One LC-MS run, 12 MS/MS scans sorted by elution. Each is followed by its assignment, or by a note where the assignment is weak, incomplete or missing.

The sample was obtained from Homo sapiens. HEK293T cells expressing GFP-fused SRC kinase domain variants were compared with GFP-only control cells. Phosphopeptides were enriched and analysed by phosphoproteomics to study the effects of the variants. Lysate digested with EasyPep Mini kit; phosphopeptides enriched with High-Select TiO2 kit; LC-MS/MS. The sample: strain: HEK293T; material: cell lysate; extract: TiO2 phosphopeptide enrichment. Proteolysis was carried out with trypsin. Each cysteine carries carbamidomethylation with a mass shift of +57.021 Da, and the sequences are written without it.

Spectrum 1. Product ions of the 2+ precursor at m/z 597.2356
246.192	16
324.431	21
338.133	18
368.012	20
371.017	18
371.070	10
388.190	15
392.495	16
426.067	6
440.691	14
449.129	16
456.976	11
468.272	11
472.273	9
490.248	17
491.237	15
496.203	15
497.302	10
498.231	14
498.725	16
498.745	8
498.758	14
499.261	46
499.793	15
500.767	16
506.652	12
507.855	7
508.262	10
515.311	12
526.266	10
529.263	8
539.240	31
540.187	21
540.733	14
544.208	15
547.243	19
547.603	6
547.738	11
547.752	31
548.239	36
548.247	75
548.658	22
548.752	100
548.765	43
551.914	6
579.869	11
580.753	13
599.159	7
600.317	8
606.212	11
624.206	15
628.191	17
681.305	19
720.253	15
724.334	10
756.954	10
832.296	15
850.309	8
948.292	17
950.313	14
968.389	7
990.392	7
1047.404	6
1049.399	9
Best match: SRSGS(+79.97)S(+79.97)PEVK - 0.40 or S(+79.97)RSGSS(+79.97)PEVK - 0.20 or SRS(+79.97)GSS(+79.97)PEVK - 0.10 or S(+79.97)RS(+79.97)GSSPEVK - 0.05
Positional isomers that this scan does not fully resolve.
Ion assignments, assuming the first:
388.190	b4
472.273	y4
548.247	p-H3PO4++
548.752	p-H3PO4++ M+1
624.206	b6-H3PO4
850.309	b8-H3PO4
948.292	b8
950.313	y8

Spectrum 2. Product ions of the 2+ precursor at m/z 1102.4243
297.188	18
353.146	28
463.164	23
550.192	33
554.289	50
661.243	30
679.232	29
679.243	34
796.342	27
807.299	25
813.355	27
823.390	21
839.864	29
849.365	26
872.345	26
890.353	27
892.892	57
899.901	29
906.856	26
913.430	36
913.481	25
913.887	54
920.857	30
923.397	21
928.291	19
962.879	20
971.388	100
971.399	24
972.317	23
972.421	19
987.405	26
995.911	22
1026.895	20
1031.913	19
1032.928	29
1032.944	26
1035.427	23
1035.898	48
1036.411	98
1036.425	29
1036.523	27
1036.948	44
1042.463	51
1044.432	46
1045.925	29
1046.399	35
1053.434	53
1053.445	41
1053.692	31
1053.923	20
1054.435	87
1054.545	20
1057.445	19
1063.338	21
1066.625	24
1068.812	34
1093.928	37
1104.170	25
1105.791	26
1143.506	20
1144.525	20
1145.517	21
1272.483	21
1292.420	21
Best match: KPAQEETEETS(+79.97)SQESAEED - 0.60 or KPAQEETEETSS(+79.97)QESAEED - 0.35
Positional isomers that this scan does not fully resolve.
Ion assignments, assuming the first:
297.188	b3
463.164	y4
550.192	y5
554.289	b5
661.243	y6-H2O
679.243	y6
807.299	y7
906.856	b16++
913.430	b8
962.879	b17-NH3++
971.388	b17++
1026.895	b18-H2O++
1035.898	b18++
1042.463	b9
1053.434	p-H3PO4++
1093.928	p-NH3++
1143.506	b10

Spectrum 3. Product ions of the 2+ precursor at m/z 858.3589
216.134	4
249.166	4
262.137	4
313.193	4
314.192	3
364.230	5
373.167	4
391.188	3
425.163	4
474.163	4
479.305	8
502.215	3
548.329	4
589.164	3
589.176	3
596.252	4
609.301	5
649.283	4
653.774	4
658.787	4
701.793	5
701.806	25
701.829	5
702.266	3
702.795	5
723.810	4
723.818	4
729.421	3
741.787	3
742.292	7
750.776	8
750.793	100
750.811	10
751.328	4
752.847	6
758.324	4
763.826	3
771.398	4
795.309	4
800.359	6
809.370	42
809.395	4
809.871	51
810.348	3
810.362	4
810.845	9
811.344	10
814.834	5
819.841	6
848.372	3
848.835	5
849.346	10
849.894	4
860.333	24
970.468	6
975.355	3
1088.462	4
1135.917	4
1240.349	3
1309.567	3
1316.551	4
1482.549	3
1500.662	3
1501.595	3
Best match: SKPPPTYES(+79.97)EEEDK - 0.80 or SKPPPTY(+79.97)ESEEEDK - 0.05
Positional isomers that this scan does not fully resolve.
Ion assignments, assuming the first:
216.134	b2
262.137	y2
313.193	b3
373.167	y3-H2O
391.188	y3
502.215	y4-H2O
701.806	y12-H3PO4++
702.266	y11++
741.787	y12-H2O++
742.292	y12-NH3++
750.793	y12++
771.398	b7
809.370	p-H3PO4++
809.871	p-H3PO4++ M+1
814.834	y13++
849.346	p-H2O++
1482.549	y12-H2O

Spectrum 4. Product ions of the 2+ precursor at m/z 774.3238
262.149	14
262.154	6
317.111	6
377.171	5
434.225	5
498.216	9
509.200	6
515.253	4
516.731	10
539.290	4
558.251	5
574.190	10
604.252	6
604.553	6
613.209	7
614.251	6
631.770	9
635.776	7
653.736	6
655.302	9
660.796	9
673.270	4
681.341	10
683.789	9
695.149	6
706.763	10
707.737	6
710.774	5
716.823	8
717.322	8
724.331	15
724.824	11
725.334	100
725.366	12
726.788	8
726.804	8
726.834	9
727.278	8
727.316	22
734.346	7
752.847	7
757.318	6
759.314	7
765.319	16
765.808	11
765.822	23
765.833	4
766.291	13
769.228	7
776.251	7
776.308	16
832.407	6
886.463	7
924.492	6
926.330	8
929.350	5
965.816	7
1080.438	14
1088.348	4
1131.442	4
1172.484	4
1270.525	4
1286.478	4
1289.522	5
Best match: KMTGS(+79.97)NTEEIDSR - 0.50 or KMTGSNT(+79.97)EEIDSR - 0.20 or KMT(+79.97)GSNTEEIDSR - 0.20
Positional isomers that this scan does not fully resolve.
Ion assignments, assuming the first:
262.149	y2
377.171	y3
516.731	y9-H3PO4++
725.334	p-H3PO4++
765.319	p-H2O++
765.808	p-NH3++
765.822	p-H2O++ M+1
929.350	b8
1286.478	b11

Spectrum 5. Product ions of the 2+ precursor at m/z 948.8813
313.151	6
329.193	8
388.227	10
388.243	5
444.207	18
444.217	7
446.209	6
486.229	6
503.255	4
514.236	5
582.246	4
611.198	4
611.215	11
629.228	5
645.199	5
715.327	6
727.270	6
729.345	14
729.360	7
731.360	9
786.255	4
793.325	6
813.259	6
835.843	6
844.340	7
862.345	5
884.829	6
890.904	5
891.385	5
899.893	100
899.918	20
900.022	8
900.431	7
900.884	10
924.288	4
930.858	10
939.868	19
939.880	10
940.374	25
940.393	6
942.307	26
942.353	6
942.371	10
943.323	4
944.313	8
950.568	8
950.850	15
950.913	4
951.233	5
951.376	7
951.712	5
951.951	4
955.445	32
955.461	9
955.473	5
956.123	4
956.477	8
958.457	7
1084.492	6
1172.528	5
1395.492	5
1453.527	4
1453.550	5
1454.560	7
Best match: KAEDS(+79.97)DSEPEPEDNVR - 0.60 or KAEDSDS(+79.97)EPEPEDNVR - 0.35
Positional isomers that this scan does not fully resolve.
Ion assignments, assuming the first:
388.227	y3
444.207	b4
486.229	y4-NH3
503.255	y4
611.215	b5
727.270	y12++
729.360	y6
813.259	b7
835.843	y15-H3PO4++
844.340	b8-H3PO4
884.829	y15++
899.893	p-H3PO4++
924.288	b8-H2O
939.868	p-H2O++
940.374	p-NH3++
942.307	b8
955.445	y8
1084.492	y9
1453.550	y12
1454.560	y12 M+1

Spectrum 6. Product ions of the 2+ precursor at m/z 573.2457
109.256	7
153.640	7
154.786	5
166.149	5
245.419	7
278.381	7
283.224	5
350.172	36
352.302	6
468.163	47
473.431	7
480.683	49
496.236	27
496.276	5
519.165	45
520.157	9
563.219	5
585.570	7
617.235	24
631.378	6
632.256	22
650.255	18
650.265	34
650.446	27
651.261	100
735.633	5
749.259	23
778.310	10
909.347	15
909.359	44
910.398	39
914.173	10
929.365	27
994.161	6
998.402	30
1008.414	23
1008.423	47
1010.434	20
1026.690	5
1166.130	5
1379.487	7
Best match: HVMQPY(+79.97)YK - 0.55 or HVMQPYY(+79.97)K - 0.45
Positional isomers that this scan does not fully resolve.
Ion assignments, assuming the first:
496.236	b4
650.255	y4
778.310	y5
909.359	y6
1008.423	y7

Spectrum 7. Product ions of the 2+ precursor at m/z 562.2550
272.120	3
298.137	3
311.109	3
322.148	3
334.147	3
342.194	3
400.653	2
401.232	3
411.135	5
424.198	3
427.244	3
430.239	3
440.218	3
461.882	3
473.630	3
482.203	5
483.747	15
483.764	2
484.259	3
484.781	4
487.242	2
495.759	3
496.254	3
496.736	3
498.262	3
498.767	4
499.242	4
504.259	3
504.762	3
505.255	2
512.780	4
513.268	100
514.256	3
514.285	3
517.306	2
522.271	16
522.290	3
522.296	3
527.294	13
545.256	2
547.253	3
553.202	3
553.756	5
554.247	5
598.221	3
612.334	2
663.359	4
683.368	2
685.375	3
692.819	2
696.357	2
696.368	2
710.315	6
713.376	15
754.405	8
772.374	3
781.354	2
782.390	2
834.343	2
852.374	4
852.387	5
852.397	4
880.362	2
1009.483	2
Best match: SRS(+79.97)WPASPR - 0.85 or S(+79.97)RSWPASPR - 0.10
Positional isomers that this scan does not fully resolve.
Theoretical neutral mass: 1122.4972 Da | Precursor mass error: -1.5 ppm
Ion assignments, assuming the first:
411.135	b3
430.239	y4
499.242	b4-H3PO4
513.268	p-H3PO4++
527.294	y5
696.357	y6-NH3
713.376	y6
782.390	y7-H3PO4
834.343	b7-H2O
880.362	y7

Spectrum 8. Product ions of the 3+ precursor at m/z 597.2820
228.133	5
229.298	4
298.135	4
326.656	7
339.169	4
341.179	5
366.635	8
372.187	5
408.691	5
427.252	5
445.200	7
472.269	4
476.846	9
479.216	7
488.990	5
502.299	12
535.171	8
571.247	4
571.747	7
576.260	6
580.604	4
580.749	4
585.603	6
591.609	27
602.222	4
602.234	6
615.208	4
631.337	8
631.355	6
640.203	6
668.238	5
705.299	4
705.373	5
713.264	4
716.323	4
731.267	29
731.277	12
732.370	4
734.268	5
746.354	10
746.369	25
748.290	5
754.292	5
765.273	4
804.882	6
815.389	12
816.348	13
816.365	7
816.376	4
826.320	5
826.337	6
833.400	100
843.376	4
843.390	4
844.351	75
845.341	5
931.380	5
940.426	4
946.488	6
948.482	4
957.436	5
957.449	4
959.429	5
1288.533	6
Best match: TKEY(+79.97)ELLSDELNQK - 0.99
Theoretical neutral mass: 1788.8183 Da | Precursor mass error: +3.3 ppm
Ion assignments:
228.133	int(LN)
341.179	b3-H2O
372.187	y3-NH3
408.691	y7-NH3++
479.216	b7++
502.299	y4
571.247	b9-H2O++
591.609	p-NH3+++
602.222	b4
615.208	int(EY(+79.97)EL)
631.337	y5
716.323	y11++
731.267	b5
746.369	y6
815.389	y7-H2O
816.376	y7-NH3
826.337	b6-H2O
833.400	y7
844.351	b6
946.488	y8
957.436	b7
1288.533	b10

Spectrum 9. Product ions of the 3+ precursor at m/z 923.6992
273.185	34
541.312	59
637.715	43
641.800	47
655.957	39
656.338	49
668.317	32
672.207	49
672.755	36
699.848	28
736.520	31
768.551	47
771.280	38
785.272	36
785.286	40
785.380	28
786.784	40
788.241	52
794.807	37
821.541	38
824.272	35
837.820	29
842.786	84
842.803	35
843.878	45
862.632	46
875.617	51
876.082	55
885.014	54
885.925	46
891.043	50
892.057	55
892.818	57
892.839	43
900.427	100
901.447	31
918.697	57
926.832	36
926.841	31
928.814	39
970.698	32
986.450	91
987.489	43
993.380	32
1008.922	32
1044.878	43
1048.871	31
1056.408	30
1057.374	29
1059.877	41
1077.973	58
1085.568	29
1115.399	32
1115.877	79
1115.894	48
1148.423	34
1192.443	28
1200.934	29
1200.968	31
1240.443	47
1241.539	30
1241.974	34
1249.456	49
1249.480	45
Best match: YDS(+79.97)DGDKS(+79.97)DDLVVDVSNEDPATPR - 0.35 or Y(+79.97)DS(+79.97)DGDKSDDLVVDVSNEDPATPR - 0.30 or Y(+79.97)DSDGDKS(+79.97)DDLVVDVSNEDPATPR - 0.20
Positional isomers that this scan does not fully resolve.
Ion assignments, assuming the first:
541.312	y5
641.800	y12-NH3++
656.338	y6
699.848	y13++
785.272	b13++
785.380	y7
842.786	b14++
891.043	p-H3PO4+++
926.832	b16-H2O++
986.450	y9
1048.871	b18-NH3++
1057.374	b18++
1240.443	b22-H2O++
1249.456	b22++

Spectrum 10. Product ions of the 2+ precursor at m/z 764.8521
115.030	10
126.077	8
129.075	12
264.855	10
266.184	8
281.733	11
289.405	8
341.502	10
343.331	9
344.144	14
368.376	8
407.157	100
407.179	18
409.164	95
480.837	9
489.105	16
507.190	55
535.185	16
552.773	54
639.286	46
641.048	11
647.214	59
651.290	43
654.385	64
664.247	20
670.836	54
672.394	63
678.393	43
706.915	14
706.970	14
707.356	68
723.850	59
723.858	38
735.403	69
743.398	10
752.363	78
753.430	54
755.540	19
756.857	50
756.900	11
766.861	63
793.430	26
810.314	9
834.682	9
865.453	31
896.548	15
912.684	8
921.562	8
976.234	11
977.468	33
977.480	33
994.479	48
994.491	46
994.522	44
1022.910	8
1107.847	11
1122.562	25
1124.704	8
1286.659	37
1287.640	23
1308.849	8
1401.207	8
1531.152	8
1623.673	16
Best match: QDYQEILDS(+79.97)PIK - 0.90
Theoretical neutral mass: 1527.6858 Da | Precursor mass error: +2.5 ppm
Ion assignments:
407.157	b3
552.773	y9-H2O++
639.286	y5
654.385	y6-H3PO4
664.247	b5
752.363	y6
865.453	y7
977.468	y8-NH3
994.491	y8
1122.562	y9

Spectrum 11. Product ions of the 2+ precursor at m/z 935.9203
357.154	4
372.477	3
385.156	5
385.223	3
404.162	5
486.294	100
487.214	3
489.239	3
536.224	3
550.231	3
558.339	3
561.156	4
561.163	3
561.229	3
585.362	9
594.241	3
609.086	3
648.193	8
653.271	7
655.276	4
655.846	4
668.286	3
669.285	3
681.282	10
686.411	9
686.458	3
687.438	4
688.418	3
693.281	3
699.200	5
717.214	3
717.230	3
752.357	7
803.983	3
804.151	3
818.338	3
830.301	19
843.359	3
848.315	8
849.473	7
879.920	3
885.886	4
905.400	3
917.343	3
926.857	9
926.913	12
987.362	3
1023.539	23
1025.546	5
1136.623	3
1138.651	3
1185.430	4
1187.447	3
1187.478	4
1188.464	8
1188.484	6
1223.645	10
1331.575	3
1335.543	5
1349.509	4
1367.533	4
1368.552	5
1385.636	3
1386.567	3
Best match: TTY(+79.97)DSSLSSYTVPLEK - 0.95
Theoretical neutral mass: 1869.8285 Da | Precursor mass error: -1.3 ppm
Ion assignments:
486.294	y4
561.156	b4
585.362	y5
648.193	b5
655.846	y12++
686.411	y6
717.214	b6-H2O
830.301	b7-H2O
848.315	b7
849.473	y7
926.913	p-H2O++
1023.539	y9
1136.623	y10
1185.430	b10
1223.645	y11
1367.533	b12-H2O

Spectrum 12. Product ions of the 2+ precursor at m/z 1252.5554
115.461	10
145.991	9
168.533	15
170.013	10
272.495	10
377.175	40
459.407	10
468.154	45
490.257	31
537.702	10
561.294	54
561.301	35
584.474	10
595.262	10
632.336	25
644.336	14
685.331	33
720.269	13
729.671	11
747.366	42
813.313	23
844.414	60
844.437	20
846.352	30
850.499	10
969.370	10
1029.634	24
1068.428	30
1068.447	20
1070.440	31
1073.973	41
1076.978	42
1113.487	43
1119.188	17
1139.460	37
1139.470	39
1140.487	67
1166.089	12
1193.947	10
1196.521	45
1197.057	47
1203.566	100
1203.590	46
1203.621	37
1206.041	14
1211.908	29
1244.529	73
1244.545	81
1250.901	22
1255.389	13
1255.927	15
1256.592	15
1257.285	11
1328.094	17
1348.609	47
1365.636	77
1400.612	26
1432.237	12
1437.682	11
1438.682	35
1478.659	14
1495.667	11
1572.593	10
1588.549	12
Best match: ILEYNNENDFLAGS(+79.97)PDAAIDSR - 0.90
Theoretical neutral mass: 2503.0904 Da | Precursor mass error: +2.3 ppm
Ion assignments:
377.175	y3
490.257	y4
561.301	y5
632.336	y6
747.366	b6
844.414	y8
1068.428	y10
1139.470	y11
1203.566	p-H3PO4++
1348.609	b11-NH3
1365.636	b11